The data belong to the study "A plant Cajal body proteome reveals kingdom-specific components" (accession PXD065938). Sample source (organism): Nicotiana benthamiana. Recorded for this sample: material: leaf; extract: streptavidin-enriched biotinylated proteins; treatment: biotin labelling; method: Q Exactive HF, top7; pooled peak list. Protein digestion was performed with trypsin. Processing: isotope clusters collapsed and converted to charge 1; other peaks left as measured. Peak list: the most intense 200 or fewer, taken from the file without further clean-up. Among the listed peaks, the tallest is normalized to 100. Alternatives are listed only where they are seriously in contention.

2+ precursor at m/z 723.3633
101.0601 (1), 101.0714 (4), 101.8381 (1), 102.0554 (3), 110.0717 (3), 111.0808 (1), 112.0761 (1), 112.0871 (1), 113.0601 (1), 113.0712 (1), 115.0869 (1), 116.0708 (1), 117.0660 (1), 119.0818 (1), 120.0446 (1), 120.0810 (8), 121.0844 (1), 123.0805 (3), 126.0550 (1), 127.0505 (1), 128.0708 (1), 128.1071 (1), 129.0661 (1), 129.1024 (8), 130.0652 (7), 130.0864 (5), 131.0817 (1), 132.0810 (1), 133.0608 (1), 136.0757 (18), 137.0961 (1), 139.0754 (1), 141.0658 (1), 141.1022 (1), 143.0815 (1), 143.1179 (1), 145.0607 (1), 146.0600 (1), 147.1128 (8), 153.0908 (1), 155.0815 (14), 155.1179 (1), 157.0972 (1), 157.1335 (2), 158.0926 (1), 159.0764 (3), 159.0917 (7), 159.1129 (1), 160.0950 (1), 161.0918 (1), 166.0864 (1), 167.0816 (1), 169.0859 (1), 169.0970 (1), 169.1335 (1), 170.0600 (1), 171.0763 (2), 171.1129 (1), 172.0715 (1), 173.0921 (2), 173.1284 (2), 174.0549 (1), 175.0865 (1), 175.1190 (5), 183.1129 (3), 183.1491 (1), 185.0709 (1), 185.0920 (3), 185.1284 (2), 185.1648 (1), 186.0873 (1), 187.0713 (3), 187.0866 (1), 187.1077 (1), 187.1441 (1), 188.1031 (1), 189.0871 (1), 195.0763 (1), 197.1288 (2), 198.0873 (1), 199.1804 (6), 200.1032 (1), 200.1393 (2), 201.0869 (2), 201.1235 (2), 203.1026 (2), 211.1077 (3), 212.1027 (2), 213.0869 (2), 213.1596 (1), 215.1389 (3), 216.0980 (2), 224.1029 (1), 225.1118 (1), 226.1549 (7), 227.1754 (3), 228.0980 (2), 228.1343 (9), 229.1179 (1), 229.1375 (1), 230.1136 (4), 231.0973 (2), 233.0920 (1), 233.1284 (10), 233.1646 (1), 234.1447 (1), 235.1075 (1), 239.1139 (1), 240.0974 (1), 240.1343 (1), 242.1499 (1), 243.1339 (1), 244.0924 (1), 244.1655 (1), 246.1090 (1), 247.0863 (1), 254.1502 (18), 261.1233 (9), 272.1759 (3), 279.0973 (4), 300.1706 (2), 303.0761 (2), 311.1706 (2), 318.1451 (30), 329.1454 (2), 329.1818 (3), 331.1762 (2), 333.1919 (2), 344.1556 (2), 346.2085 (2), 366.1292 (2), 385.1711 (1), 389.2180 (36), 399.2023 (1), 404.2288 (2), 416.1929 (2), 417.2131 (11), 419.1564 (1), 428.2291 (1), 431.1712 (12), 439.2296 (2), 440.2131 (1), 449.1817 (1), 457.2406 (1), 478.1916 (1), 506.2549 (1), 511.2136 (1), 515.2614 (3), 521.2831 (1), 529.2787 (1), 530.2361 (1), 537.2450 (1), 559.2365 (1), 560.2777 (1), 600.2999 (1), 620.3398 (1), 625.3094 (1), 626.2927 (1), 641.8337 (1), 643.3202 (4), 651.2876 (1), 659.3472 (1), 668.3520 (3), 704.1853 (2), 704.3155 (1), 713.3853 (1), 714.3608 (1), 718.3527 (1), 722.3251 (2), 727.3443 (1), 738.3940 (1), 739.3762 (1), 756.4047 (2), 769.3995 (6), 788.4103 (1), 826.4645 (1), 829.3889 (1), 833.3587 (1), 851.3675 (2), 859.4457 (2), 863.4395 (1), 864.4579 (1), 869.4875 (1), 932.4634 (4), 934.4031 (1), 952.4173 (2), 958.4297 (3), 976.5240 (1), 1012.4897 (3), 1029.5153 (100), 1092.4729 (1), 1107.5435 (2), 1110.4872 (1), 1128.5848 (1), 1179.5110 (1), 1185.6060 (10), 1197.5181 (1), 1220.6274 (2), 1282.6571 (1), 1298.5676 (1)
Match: YPGVPYTFFAQR
Reliability: almost certain
Modifications: none
Formula: C71H96N16O17
Cleavages seen: 9 of 11
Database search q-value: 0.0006
Residues whose order the peaks leave open: F9-Q11
Ions assigned: 101.0714 immonium Q | 112.0871 immonium R-NH3 | 120.0810 immonium F | 121.0844 immonium F iso1 | 129.1024 int(GV-CO) | 136.0757 immonium Y | 155.0815 int(PG) | 157.0972 int(GV) | 158.0926 y1-NH3+ | 169.1335 int(VP-CO) | 175.1190 y1+ | 197.1288 int(VP) | 200.1032 int(AQ) | 233.1284 a2+ | 254.1502 int(PGV) | 261.1233 b2+ | 318.1451 b3+ | 389.2180 a4+ | 399.2023 b4-H2O+ | 417.2131 b4+ | 506.2549 y8-H2O++ | 515.2614 y8++ | 521.2831 y4+ | 641.8337 y11++ | 668.3520 y5+ | 714.3608 parent-H2O++ | 727.3443 int(PYTFFA) | 769.3995 y6+ | 932.4634 y7+ | 1012.4897 y8-NH3+ | 1029.5153 y8+ | 1128.5848 y9+ | 1185.6060 y10+ | 1282.6571 y11+